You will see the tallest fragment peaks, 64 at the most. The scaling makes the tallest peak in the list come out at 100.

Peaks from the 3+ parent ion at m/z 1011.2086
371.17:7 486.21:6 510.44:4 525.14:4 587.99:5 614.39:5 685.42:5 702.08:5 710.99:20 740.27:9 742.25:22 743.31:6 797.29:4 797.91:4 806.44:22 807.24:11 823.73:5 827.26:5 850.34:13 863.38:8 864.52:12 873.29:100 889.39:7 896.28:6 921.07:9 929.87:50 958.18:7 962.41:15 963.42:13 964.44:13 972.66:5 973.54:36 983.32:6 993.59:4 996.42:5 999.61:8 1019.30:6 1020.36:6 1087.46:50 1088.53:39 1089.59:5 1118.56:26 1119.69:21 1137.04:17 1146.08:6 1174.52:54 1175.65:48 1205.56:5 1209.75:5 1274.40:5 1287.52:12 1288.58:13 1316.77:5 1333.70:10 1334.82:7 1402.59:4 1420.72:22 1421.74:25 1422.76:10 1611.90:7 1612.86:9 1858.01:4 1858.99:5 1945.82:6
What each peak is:
873.29  b14²⁺
1174.52  y11
1087.46  y10
929.87  b15²⁺
1175.65  y11 iso1
1088.53  y10 iso1
1118.56  b8
1420.72  b11
742.25  y7
806.44  y15²⁺
1119.69  b8 iso1
710.99  b11²⁺
1137.04  b19-H2O²⁺ or b19-NH3²⁺
962.41  b6
850.34  y16²⁺
1288.58  y12 iso1
1287.52  y12
1333.70  b10
863.38  b5
371.17  y3
1334.82  b10 iso1
889.39  y8
1611.90  y15
486.21  y4
1146.08  b19²⁺
743.31  y7 iso1
614.39  y5
1858.99  b15 iso1
1205.56  b9
1209.75  b21²⁺
1858.01  b15
1402.59  b11-H2O
797.29  y15-H2O²⁺
First choice: [TMT6plex]-PFIFEVGVSQSPQVLSPTFGAQDPVR (very strong, 99%)
PTMs: a TMT 6/10/11-plex tag on the N-terminus; Precursor mass error: +0.7 ppm; Matched intensity: 71%; Bonds covered: 14 of 25; Observed mass: 3030.604 Da

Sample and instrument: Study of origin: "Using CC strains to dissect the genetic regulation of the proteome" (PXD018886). Sample organism: Mus musculus. Conditions of this sample: material: liver; strain: Collaborative Cross inbred strains (mixed); mixed: 10 Collaborative Cross mice of both sexes plus pooled reference channel. Proteins were proteolysed with trypsin. The spectra come from Orbitrap Fusion Lumos, and fragmentation was by CID. MS2 resolution: low (0.5 m/z tolerance).